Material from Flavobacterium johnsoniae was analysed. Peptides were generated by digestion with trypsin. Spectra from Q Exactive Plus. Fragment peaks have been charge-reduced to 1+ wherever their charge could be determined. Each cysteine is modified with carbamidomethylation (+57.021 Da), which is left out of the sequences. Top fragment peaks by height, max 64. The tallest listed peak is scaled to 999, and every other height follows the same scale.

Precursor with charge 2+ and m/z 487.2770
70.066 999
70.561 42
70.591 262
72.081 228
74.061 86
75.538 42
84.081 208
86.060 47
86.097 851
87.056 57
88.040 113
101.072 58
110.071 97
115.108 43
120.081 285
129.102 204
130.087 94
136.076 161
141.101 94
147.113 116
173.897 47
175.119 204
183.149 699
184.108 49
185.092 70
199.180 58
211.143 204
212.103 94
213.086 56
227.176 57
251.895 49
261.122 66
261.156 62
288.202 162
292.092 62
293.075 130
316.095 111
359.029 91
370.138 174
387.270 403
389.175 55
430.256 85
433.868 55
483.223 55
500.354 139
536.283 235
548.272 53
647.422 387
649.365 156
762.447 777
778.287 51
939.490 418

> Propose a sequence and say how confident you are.
NPDFIVIR
How sure: 99%

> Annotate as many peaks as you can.
y1 = 175.119, y2 = 288.202, y3 = 387.270, y4 = 500.354, y5 = 647.422, y6 = 762.447, y7^2+ = 430.256, b2 = 212.103, a1 = 87.056, a2 = 184.108, int. PD-CO = 185.092, int. PD = 213.086, P immonium = 70.066, V immonium = 72.081, L/I immonium = 86.097, D immonium = 88.040, F immonium = 120.081

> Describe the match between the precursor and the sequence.
Calculation gives m/z 487.2769, hence an error of +0.2 ppm.